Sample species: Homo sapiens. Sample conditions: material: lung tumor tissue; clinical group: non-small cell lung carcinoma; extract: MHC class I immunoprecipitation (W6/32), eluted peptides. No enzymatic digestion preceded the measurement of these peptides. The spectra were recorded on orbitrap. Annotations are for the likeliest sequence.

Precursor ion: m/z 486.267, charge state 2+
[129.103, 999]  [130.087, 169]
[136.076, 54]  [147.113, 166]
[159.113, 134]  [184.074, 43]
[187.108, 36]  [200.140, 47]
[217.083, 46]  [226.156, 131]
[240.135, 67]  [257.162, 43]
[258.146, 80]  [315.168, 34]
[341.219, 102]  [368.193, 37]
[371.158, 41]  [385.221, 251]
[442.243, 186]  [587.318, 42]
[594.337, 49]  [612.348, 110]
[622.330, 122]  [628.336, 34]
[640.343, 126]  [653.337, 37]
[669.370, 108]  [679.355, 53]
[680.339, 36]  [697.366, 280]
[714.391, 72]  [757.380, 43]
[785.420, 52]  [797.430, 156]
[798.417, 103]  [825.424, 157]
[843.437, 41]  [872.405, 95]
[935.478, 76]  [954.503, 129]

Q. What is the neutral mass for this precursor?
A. Computed: 970.519 Da. Method: (m/z − 1.00728) × 2.

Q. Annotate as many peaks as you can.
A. 129.103 = y1-H2O | 130.087 = y1-NH3 | 147.113 = y1 | 257.162 = y2-H2O | 258.146 = y2-NH3 | 315.168 = y3-NH3 | 368.193 = b3-NH3 | 371.158 = internal DGPT | 385.221 = b3 | 442.243 = b4 | 587.318 = y6 | 612.348 = a6 | 622.330 = b6-H2O | 640.343 = b6 | 669.370 = a7 | 679.355 = b7-H2O | 680.339 = b7-NH3 | 697.366 = b7 | 797.430 = a8 | 825.424 = b8

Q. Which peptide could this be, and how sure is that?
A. RIDGPTGQK
Assignment confidence: 99%

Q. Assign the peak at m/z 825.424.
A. The peak at m/z 825.424 is b8: the first 8 residues (RIDGPTGQ), charge 1+.